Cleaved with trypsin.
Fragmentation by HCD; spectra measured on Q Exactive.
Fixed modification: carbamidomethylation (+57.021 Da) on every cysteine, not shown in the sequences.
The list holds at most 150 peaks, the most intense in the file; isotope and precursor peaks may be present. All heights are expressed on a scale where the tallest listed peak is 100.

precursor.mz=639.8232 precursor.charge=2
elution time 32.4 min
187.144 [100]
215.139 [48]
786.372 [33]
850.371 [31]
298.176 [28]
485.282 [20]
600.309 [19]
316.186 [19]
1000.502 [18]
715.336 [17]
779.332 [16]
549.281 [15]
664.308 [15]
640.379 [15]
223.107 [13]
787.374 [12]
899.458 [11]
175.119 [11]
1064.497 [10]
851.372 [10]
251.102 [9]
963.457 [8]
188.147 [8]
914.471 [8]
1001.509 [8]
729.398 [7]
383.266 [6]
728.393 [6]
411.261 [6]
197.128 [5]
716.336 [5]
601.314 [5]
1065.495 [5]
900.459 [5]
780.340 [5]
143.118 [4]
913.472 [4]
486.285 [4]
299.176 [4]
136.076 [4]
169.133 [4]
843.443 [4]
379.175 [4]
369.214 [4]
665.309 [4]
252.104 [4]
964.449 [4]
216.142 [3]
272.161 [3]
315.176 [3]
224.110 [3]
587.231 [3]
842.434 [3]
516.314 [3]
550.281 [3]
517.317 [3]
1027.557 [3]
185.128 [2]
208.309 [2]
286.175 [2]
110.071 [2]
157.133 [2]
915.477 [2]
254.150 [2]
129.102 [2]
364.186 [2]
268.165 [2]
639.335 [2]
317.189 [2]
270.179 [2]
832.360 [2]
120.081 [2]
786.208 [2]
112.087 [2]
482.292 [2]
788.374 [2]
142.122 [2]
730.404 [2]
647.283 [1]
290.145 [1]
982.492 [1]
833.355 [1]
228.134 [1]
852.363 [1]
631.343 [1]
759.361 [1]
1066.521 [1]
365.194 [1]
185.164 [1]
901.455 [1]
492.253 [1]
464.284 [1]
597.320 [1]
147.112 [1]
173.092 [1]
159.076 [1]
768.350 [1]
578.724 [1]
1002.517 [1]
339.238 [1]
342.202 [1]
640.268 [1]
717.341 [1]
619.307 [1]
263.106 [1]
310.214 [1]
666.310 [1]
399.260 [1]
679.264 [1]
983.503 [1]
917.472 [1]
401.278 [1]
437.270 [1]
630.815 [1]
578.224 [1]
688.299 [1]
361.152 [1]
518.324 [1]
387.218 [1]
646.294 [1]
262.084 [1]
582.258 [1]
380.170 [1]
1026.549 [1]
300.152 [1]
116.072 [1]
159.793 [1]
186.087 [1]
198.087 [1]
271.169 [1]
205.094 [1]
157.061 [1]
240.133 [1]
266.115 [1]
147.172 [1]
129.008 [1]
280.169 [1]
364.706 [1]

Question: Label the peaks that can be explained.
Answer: imm. R-NH3 = 112.087 | int(IA-CO) = 157.133 | y(1) = 175.119 | int(IA) = 185.128 | a(2) = 187.144 | a(2) M+1 = 188.147 | b(2)-H2O = 197.128 | b(2) = 215.139 | b(2) M+1 = 216.142 | int(GIG) = 228.134 | int(TIA-H2O) = 268.165 | int(TIA) = 286.175 | b(3)-H2O = 298.176 | b(3)-H2O M+1 = 299.176 | int(IAD) = 300.152 | y(3)-CH4SO = 315.176 | b(3) = 316.186 | b(3) M+1 = 317.189 | y(3) = 379.175 | int(LTIA) = 399.260 | b(4)-H2O = 411.261 | b(5)-H2O = 482.292 | y(5)-CH4SO = 485.282 | y(5)-CH4SO M+1 = 486.285 | y(5) = 549.281 | y(5) M+1 = 550.281 | b(6)-H2O = 597.320 | y(6)-CH4SO = 600.309 | y(6)-CH4SO M+1 = 601.314 | parent-H2O++ = 630.815 | y(6)-NH3 = 647.283 | y(6) = 664.308 | y(6) M+1 = 665.309 | y(6) M+2 = 666.310 | y(7)-CH4SO = 715.336 | y(7)-CH4SO M+1 = 716.336 | y(7)-CH4SO M+2 = 717.341 | y(7) = 779.332 | y(7) M+1 = 780.340 | y(8)-CH4SO = 786.372 | y(8)-CH4SO M+1 = 787.374 | y(8)-CH4SO M+2 = 788.374 | y(8)-H2O = 832.360 | y(8) = 850.371 | y(8) M+1 = 851.372 | y(9)-CH4SO = 899.458 | y(9)-CH4SO M+1 = 900.459 | y(9)-CH4SO M+2 = 901.455 | y(9) = 963.457 | y(10)-CH4SO = 1000.502 | y(10)-CH4SO M+1 = 1001.509 | y(10)-CH4SO M+2 = 1002.517 | y(10) = 1064.497 | y(10) M+1 = 1065.495

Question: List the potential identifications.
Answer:
#1 TLTIADN[Deamidated]GIGM[Oxidation]R: 99%

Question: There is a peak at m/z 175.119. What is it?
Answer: m/z 175.119, ion y(1), the last residue (R), charge 1+.

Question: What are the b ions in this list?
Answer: b2 and b3.

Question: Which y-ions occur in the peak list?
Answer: y1, y3, y5, y6, y7, y8, y9 and y10.